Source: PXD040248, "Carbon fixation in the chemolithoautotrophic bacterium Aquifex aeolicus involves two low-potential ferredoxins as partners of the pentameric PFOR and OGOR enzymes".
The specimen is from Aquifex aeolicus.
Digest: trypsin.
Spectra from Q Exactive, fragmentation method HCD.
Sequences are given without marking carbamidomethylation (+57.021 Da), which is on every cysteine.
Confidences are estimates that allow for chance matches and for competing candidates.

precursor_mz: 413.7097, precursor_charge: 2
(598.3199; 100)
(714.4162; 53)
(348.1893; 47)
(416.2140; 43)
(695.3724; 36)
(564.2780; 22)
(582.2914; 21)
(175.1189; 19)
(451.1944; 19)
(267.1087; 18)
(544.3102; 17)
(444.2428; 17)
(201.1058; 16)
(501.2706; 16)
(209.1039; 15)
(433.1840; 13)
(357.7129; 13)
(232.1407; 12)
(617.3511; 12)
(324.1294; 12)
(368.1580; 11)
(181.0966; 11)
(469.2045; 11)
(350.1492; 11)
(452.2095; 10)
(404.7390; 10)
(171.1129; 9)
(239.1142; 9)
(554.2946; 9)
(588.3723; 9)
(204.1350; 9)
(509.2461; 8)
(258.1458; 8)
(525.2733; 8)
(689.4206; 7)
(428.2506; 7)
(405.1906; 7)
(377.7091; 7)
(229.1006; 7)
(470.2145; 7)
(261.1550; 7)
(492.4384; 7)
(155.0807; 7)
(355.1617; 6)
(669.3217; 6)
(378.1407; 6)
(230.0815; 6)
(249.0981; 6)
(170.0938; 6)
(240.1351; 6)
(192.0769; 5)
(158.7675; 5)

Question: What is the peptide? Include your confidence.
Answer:
- MPPGPAEK, probability 0.98

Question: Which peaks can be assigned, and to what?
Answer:
598.3199 y6
348.1893 y7++
695.3724 y7
444.2428 y4
201.1058 a2
501.2706 y5
258.1458 y2-H2O
229.1006 b2
355.1617 int GPAE

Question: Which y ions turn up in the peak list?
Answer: y4, y5, y6 and y7.

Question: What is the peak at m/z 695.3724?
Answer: m/z 695.3724, ion y7, the last 7 residues (PPGPAEK), charge 1+.